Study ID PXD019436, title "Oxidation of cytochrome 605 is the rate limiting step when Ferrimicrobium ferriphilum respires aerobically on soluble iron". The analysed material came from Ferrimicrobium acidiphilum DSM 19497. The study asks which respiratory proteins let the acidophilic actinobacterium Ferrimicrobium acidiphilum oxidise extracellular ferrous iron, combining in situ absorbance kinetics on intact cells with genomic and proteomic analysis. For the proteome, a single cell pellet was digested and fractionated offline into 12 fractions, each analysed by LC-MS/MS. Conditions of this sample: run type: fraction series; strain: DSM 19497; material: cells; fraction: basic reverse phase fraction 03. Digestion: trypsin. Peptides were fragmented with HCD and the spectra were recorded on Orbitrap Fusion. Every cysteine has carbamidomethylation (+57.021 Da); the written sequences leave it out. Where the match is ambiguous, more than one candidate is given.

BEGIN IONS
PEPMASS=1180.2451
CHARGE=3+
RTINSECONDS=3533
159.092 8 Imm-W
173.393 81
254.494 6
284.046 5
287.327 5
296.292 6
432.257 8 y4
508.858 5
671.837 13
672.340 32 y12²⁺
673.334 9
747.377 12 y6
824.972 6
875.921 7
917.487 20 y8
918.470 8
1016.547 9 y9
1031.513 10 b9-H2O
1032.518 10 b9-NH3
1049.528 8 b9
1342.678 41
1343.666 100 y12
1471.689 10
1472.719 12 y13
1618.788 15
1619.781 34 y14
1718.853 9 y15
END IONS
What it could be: {"LFNMVETTILDGTQWAVFEPN(deam)DVGLWEGVTR": 0.75, "LFNMVETTILDGTQ(deam)WAVFEPNDVGLWEGVTR": 0.05, "another sequence or form": 0.20}
The fragments leave the site open.